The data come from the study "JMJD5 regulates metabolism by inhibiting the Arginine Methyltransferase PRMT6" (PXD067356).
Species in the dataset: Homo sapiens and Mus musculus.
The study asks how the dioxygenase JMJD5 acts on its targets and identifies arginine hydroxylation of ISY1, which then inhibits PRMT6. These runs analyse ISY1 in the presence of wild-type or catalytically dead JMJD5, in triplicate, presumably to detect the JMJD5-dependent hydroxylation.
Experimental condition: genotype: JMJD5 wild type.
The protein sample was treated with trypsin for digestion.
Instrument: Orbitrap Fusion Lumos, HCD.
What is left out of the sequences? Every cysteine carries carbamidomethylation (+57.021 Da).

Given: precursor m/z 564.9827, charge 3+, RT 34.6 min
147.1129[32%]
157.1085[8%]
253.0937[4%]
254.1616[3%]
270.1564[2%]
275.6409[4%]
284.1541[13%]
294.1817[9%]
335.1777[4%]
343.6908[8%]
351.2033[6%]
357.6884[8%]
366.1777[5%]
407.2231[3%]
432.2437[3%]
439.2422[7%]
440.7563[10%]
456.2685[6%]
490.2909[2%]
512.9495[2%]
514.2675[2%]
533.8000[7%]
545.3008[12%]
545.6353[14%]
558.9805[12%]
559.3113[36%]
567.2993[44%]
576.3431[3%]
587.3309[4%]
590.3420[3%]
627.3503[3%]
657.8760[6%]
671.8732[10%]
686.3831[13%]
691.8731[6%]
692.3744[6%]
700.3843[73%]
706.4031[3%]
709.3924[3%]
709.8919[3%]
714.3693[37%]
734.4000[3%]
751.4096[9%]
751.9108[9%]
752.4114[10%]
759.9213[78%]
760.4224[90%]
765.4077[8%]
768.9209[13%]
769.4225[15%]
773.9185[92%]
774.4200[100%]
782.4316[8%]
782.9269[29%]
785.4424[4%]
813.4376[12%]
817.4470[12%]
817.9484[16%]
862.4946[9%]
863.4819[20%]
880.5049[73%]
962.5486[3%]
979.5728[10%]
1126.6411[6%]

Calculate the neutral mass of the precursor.
1691.926 Da, calculated as (m/z − 1.00728) × 3.

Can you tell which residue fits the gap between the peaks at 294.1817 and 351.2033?
Gap of 57.0216 observed, consistent with residue mass 57.0215 for glycine (G).

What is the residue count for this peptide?
The peptide is 14 residues long.

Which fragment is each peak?
y1 147.11, b2 254.16, b5-NH3++ 275.64, b5++ 284.15, y2 294.18, y3 351.20, b6++ 357.69, b7++ 407.22, y7-NH3++ 432.24, b4 439.24, y7++ 440.76, y8++ 490.29, y13+++ 512.95, y4 514.27, b9++ 533.80, precursor-H2O+++ 558.98, precursor-NH3+++ 559.31, b5 567.30, int. PRLYG 587.33, b10++ 590.34, y5 627.35, b11++ 671.87, b12-NH3++ 691.87, b12-NH3++ isotope 692.37, b12++ 700.38, b6 714.37, int. PRLYGF 734.40, b13-NH3++ 765.41, y13++ 768.92, y13++ isotope 769.42, b13++ 773.92, b13++ isotope 774.42, a7 785.44, b7 813.44, y7-NH3 863.48, y7 880.50, y8-NH3 962.55, y8 979.57, y9 1126.64

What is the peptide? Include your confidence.
RPANQFVPRLYGFK
Estimated probability: 99%